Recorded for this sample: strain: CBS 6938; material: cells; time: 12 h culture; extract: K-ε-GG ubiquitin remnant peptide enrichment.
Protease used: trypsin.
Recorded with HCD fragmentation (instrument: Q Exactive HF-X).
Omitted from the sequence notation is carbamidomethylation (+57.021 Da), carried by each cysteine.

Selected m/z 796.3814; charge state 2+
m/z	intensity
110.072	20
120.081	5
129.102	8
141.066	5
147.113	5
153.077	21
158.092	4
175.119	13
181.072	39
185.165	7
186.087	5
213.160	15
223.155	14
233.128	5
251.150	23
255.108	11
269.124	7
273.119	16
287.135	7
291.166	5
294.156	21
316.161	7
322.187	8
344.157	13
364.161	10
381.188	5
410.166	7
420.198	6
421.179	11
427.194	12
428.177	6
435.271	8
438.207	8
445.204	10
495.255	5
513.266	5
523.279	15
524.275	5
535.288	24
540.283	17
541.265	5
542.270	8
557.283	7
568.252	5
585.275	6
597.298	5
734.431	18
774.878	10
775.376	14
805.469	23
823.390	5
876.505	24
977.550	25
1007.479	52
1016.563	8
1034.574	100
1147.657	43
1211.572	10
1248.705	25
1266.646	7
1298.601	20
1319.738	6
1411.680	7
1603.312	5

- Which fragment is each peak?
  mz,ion
110.072,H immonium
120.081,F immonium
129.102,y1-H2O
147.113,y1
153.077,a1
181.072,b1
291.166,y3
294.156,b2
381.188,b3
420.198,b4-H2O
438.207,b4
535.288,y5
557.283,a5
585.275,b5
823.390,y8
1007.479,y10
1211.572,y12
1298.601,y13
1411.680,y14

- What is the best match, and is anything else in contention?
  [+43.0058]-HLSGFPSSSNPFGSK
Match confidence: 0.90

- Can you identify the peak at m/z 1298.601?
  Peak at m/z 1298.601, assigned y13: the last 13 residues (SGFPSSSNPFGSK), charge 1+.

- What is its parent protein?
  mitochondrial processing peptidase (A0A0F7SIP6), residues 230 to 244.

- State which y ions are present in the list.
  y1, y3, y5, y8, y10, y12, y13 and y14.